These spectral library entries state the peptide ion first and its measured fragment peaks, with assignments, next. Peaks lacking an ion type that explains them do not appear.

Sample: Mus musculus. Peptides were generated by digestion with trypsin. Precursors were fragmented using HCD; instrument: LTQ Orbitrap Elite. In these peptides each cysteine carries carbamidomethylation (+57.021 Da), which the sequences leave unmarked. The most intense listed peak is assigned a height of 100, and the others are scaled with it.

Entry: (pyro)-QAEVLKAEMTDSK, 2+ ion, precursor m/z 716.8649
129.1042,82% "y_1-H2O"
130.0882,14% "y_1-NH3"
147.1149,28% "y_1"
155.0835,5% "a_2"
183.0790,9% "b_2"
201.0903,5% "internal-AE"
201.1272,6% "internal-EV-CO"
216.1372,17% "y_2-H2O"
229.1208,7% "internal-EV"
234.1481,100% "y_2"
242.1896,19% "internal-LK"
284.1290,6% "a_3"
312.1234,51% "b_3"
331.1653,4% "y_3-H2O"
349.1757,16% "y_3"
383.1975,60% "a_4"
393.1817,5% "b_4-H2O"
411.1928,90% "b_4"
450.2262,16% "y_4"
455.2269,10% "y_8 2+"
460.2286,5% "internal-KAEM"
511.7722,8% "y_9 2+"
524.2774,17% "b_5"
561.2990,8% "y_10 2+"
581.2673,21% "y_5"
705.4019,7% "b_7-H2O"
707.8582,10% "prec-H2O 2+"
708.3598,11% "prec-H2O 2+ isotope"
710.3090,18% "y_6"
723.4125,16% "b_7"
763.3323,9% "y_7-H2O"
781.3484,70% "y_7"
852.4585,15% "b_8"
891.4363,8% "y_8-H2O"
909.4462,60% "y_8"
1022.5327,33% "y_9"
1199.5751,22% "b_11"
Confidence: probable, 90%

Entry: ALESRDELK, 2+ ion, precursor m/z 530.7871
129.1026,48% "y_1-H2O"
130.0867,49% "y_1-NH3"
147.1132,63% "y_1"
157.1340,94% "a_2"
185.1289,34% "b_2"
215.1380,5% "internal-LE-CO"
242.1859,7% "y_2-H2O"
243.1347,2% "internal-LE"
260.1964,45% "y_2"
371.2314,11% "y_3-H2O"
374.2041,5% "y_6 2+"
389.2386,5% "y_3"
401.1884,2% "b_7 2+"
429.7212,2% "y_7-H2O 2+"
438.7254,6% "y_7 2+"
486.2615,2% "y_4-H2O"
488.2115,10% "internal-ESRD"
495.2656,21% "y_8 2+"
557.3013,5% "b_5"
672.3315,28% "b_6"
729.3878,5% "y_6-H2O"
747.3992,24% "y_6"
773.3813,32% "a_7"
783.3666,2% "b_7-H2O"
801.3757,100% "b_7"
858.4312,19% "y_7-H2O"
876.4431,61% "y_7"
886.4659,12% "a_8"
914.4590,35% "b_8"
989.5234,5% "y_8"
Confidence: secure, 99%

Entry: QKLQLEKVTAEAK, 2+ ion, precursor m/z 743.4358
129.1023,100% "y_1-H2O"
130.0862,10% "y_1-NH3"
147.1126,19% "y_1"
218.1498,33% "y_2"
239.1500,21% "b_2-H2O"
240.1337,18% "b_2-NH3"
370.2451,9% "b_3"
519.2742,15% "y_5"
734.4301,30% "prec-H2O 2+"
734.9261,56% "prec-NH3 2+"
875.4833,12% "y_8"
988.5662,10% "y_9"
1229.7179,13% "y_11"
Confidence: secure, 99%